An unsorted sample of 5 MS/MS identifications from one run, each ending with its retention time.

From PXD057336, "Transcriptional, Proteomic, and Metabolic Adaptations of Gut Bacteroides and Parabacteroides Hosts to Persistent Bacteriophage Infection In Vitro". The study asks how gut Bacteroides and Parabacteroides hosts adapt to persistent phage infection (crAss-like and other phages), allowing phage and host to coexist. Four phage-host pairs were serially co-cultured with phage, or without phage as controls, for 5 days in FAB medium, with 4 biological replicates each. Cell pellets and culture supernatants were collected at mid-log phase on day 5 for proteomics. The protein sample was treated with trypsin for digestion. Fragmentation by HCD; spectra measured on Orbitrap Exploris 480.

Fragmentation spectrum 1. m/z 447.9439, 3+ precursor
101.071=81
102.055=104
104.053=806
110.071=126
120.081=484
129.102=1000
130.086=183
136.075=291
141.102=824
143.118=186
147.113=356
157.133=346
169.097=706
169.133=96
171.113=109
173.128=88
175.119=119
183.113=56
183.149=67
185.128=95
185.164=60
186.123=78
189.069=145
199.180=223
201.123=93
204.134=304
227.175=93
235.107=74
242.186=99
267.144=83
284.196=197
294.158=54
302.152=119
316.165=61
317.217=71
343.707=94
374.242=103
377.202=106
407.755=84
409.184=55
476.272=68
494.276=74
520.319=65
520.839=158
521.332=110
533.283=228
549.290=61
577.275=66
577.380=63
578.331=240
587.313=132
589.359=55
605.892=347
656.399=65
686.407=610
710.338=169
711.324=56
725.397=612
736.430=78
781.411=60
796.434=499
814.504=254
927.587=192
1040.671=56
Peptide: MGIIIKPLVTEK [good]; MGIIIKPIVTEK [speculative]
The sequence fits with Ile and with Leu.
Explained peaks under the best match:
- 102.055: immonium E
- 104.053: immonium M
- 129.102: y1-18
- 130.086: y1-17
- 147.113: y1
- 189.069: b2
- 284.196: GII internal
- 302.152: b3
- 343.707: y6^2
- 377.202: y3
- 407.755: y7^2
- 476.272: y4
- 520.839: y9^2
- 577.380: y10^2
- 589.359: y5
- 605.892: y11^2
- 686.407: y6
- 814.504: y7
- 927.587: y8
- 1040.671: y9
Eluted at 67.6 min

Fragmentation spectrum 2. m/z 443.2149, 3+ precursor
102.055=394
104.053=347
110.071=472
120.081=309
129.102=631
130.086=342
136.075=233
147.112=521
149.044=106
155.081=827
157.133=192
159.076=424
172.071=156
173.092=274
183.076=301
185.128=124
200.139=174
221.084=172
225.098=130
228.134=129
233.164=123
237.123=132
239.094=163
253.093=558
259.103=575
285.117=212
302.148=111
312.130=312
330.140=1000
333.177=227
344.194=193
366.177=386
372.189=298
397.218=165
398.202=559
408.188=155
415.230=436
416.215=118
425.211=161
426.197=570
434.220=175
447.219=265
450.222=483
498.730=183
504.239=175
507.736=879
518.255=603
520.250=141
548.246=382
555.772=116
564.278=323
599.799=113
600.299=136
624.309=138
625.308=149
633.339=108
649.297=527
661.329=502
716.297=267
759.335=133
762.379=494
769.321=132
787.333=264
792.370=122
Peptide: EAIDHLMANGEK [firm]
Explained peaks:
- 102.055: a1
- 104.053: immonium M
- 110.071: immonium H
- 129.102: y1-18
- 130.086: y1-17
- 147.112: y1
- 157.133: AI-28 internal
- 172.071: NG internal
- 173.092: a2
- 183.076: b2-18
- 185.128: AI internal
- 225.098: DH-28 internal
- 253.093: DH internal
- 333.177: y3
- 366.177: IDH internal
- 447.219: y4
- 450.222: y8^2
- 498.730: y9-18^2
- 507.736: y9^2
- 518.255: y5
- 548.246: b5-18
- 564.278: y10^2
- 599.799: y11^2
- 600.299: y11^2 M+1
- 649.297: y6
- 661.329: b6-18
- 762.379: y7
- 792.370: b7-18
Eluted at 46.3 min

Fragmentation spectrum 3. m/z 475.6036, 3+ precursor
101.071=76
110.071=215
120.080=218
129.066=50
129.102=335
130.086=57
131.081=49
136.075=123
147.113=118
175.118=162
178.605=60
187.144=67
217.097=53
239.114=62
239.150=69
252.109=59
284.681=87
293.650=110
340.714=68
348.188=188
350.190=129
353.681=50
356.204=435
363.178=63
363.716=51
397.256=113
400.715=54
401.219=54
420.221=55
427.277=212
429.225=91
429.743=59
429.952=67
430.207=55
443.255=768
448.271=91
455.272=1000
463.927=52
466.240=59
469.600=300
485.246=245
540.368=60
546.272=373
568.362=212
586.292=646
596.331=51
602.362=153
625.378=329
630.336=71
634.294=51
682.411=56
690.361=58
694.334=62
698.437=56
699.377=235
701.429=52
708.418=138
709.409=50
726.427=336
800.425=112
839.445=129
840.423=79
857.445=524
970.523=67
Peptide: RAQVLGTITHNSK [firm]
Explained peaks:
- 101.071: immonium Q
- 110.071: immonium H
- 129.102: y1-18
- 130.086: y1-17
- 147.113: y1
- 178.605: b3^2
- 239.114: TH internal
- 252.109: HN internal
- 284.681: b5^2
- 293.650: y5^2
- 348.188: y3
- 350.190: y6^2
- 356.204: b3
- 363.716: b7^2
- 400.715: y7^2
- 401.219: y7^2 M+1
- 420.221: y8-18^2
- 427.277: a4
- 429.225: y8^2
- 455.272: b4
- 466.240: ITHN internal
- 469.600: precursor-18^3
- 485.246: y4
- 586.292: y5
- 596.331: b11^2
- 625.378: b6
- 699.377: y6
- 708.418: b7-18
- 726.427: b7
- 800.425: y7
- 840.423: y8-17
- 857.445: y8
- 970.523: y9
Eluted at 37.5 min

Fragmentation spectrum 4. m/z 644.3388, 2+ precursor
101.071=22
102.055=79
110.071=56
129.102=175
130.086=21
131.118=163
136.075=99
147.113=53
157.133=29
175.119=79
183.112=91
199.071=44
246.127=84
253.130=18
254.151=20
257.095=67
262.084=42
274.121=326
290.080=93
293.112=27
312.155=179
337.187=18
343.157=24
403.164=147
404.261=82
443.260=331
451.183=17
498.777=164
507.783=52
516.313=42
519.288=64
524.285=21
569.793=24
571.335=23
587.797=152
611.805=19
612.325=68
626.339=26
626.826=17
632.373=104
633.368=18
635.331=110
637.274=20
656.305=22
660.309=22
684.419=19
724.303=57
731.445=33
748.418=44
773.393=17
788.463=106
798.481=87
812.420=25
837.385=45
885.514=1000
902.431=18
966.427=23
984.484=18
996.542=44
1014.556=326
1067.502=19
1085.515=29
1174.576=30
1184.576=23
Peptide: LC[Carbamidomethyl]EPGVIDKTR [firm]
Explained peaks:
- 102.055: immonium E
- 175.119: y1
- 246.127: a2
- 254.151: PGV internal
- 262.084: C[Carbamidomethyl]E-28 internal
- 274.121: b2
- 290.080: C[Carbamidomethyl]E internal
- 403.164: b3
- 404.261: y3
- 443.260: y8^2
- 498.777: y9-18^2
- 507.783: y9^2
- 519.288: y4
- 587.797: y10^2
- 632.373: y5
- 635.331: precursor-18^2
- 656.305: b6
- 731.445: y6
- 788.463: y7
- 885.514: y8
- 996.542: y9-18
- 1014.556: y9
- 1174.576: y10
Eluted at 43.1 min

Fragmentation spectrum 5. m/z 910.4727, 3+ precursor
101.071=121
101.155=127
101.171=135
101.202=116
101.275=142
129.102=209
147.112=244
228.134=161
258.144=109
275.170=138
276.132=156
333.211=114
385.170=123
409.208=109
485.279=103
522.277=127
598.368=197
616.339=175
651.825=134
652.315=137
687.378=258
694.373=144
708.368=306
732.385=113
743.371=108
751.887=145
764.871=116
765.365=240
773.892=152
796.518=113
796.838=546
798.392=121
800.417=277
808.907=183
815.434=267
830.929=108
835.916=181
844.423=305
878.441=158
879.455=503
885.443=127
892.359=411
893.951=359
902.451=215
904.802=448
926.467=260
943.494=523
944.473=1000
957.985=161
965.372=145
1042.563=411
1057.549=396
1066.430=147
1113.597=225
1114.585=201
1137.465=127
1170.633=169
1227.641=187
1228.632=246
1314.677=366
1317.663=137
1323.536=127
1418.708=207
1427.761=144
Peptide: LRSQLSDKDMQLSNAVQQANNLQK [firm]
Explained peaks:
- 101.071: immonium Q
- 129.102: y1-18
- 147.112: y1
- 228.134: VQ internal
- 258.144: y2-17
- 275.170: y2
- 485.279: b4
- 522.277: b9^2
- 598.368: b5
- 616.339: y5
- 651.825: b11^2
- 687.378: y6
- 708.368: b12^2
- 743.371: b13-17^2
- 751.887: b13^2
- 800.417: b7
- 808.907: b14^2
- 815.434: y7
- 835.916: b15-17^2
- 844.423: b15^2
- 885.443: b16-17^2
- 893.951: b16^2
- 904.802: precursor-17^3
- 926.467: y8-17
- 943.494: y8
- 957.985: b17^2
- 1042.563: y9
- 1113.597: y10
- 1227.641: y11
- 1314.677: y12
- 1427.761: y13
Likely co-fragmented peptide: FQQTM[Oxidation]ILPDNVDKEK (2+), giving b2 276.132, y6 732.385, b7 878.441, y8 944.473, y9 1057.549, y10 1170.633, y11 1317.663, y12 1418.708
Eluted at 59.1 min